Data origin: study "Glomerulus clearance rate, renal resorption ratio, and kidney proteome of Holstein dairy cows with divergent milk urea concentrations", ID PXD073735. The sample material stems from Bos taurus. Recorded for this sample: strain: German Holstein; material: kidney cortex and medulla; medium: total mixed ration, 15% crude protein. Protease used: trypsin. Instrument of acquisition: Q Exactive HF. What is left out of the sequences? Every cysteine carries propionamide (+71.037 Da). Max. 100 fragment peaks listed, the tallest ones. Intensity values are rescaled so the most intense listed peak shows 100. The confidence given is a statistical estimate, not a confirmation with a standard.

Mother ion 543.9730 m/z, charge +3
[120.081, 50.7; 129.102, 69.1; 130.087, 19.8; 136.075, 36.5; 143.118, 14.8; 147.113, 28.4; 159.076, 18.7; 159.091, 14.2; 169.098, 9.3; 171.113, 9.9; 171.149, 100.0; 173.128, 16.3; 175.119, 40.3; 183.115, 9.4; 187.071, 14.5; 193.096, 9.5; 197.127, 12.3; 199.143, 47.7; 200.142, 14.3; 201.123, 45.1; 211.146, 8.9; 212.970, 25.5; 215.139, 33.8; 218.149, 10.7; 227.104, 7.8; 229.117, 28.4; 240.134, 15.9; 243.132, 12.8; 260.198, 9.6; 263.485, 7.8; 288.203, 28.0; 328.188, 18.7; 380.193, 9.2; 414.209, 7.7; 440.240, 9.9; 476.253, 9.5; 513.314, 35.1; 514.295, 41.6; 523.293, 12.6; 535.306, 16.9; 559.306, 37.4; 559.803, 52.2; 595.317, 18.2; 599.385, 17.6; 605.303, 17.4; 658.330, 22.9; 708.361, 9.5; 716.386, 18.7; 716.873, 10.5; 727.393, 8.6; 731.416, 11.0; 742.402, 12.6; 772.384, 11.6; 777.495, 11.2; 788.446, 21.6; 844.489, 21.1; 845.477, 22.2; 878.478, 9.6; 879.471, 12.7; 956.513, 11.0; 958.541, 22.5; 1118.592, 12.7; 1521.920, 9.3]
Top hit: VVEIAPAAHLDPQ[Deamidated]LR (prob. 90%)
Mods: deamidation on Q13 | Mass error: +5.2 ppm | Protein's organism: Bos taurus | Neutral mass: 1628.897 Da
Assigned peaks: 171.15 a2, 175.12 y1, 199.14 b2, 240.13 int(APA), 288.20 y2, 328.19 b3, 440.24 y7++, 514.30 y4, 559.80 y10++, 595.32 y11++, 605.30 int(PAAHLD), 716.39 y13++, 742.40 y6, 879.47 y7, 1118.59 y10